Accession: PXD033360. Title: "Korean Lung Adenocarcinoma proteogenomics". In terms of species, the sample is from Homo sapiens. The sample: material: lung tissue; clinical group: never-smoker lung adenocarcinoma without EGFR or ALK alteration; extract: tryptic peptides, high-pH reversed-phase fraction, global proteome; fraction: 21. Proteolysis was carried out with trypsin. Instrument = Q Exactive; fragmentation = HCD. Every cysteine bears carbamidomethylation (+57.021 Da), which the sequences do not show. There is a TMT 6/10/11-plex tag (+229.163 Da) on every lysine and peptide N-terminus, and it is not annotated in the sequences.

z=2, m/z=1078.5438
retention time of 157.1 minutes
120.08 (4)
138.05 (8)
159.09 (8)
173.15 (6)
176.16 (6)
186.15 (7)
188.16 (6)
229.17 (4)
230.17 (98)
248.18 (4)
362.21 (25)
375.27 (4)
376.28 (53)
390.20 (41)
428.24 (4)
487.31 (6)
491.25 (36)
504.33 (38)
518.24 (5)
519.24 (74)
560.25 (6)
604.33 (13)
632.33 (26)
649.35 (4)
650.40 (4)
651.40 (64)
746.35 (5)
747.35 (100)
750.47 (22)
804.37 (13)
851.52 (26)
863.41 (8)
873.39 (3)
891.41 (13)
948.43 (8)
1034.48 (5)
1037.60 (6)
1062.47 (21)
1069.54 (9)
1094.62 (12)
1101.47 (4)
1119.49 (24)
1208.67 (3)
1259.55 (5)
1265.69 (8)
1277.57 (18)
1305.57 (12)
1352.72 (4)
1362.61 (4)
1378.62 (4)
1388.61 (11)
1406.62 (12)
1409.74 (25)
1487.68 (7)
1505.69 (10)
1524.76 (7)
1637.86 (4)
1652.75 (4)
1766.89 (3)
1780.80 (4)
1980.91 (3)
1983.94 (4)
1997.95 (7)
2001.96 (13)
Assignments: y1 +K (376.28), y2 +Q (504.33), y3 +F (651.40), y4 +V (750.47), y5 +T (851.52), y6 +W (1037.60), y7 +G (1094.62), y8 +N (1208.67), y9 +G (1265.69), y10 +S (1352.72), y11 +G (1409.74), y12 +D (1524.76), y13 +I (1637.86), y14 +E (1766.89), b1 +C (390.20), b2 +E (519.24), b3 +I (632.33), b4 +D (747.35), b5 +G (804.37), b6 +S (891.41), b7 +G (948.43), b8 +N (1062.47), b9 +G (1119.49), b10 +W (1305.57), b11 +T (1406.62), b12 +V (1505.69), b13 +F (1652.75), b14 +Q (1780.80), y2-NH3 (487.31), b6-H2O (873.39), b9-H2O (1101.47), b11-H2O (1388.61), b12-H2O (1487.68), a1 (362.21), a2 (491.25), a3 (604.33), a6 (863.41), a8 (1034.48), a10 (1277.57), a11 (1378.62), precursor-H2O++ (1069.54), imm(F) (120.08), imm(W) (159.09), whole tag (230.17)
Best hit: CEIDGSGNGWTVFQK - 99%
Elemental formula: C89[13C]8H148N22[15N]2O29S
Calculated monoisotopic mass: 2155.0774 Da
Mass error: -2.0 ppm
Matched intensity: 89%
Species: Homo sapiens
Cleavage: one end was not made by the enzyme
Stretches of unproven order: none